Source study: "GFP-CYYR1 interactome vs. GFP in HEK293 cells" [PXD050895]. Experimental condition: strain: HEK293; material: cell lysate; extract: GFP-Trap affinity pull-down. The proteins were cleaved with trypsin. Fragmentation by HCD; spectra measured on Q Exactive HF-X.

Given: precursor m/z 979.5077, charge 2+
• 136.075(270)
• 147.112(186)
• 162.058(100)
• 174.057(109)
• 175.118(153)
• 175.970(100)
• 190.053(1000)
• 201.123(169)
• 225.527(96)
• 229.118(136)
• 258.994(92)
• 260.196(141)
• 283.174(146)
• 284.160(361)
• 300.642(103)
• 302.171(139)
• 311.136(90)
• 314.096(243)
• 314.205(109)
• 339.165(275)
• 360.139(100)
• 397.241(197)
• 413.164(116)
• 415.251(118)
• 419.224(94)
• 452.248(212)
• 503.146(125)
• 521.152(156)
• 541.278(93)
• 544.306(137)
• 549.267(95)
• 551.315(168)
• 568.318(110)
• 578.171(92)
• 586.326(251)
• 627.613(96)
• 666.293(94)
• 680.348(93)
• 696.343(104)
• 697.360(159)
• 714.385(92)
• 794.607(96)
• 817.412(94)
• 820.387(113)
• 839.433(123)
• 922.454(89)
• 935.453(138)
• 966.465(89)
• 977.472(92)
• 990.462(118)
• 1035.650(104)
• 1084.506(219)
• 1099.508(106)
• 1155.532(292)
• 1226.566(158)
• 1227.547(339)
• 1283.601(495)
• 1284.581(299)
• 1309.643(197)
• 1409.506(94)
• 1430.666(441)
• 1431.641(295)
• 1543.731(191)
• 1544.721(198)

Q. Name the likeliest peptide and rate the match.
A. ISTILFGAAYTCLEAATGR
Reliability: 99%

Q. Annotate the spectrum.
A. Y immonium 136.08, y(1)+ 175.12, b(2)+ 201.12, b(3)-H2O+ 284.16, b(3)+ 302.17, b(4)-H2O+ 397.24, b(4)+ 415.25, y(8)+ 820.39, y(10)+ 1084.51, y(11)+ 1155.53, y(12)+ 1226.57, y(13)+ 1283.60, y(14)+ 1430.67, y(15)+ 1543.73

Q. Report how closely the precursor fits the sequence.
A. Compared with the calculated m/z (979.5062), the error amounts to +1.5 ppm.

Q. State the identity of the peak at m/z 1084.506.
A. The peak at m/z 1084.506 is assigned to y(10)+, which represents the last 10 residues (YTCLEAATGR), charge 1+.

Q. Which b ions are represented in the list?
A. b2, b3 and b4.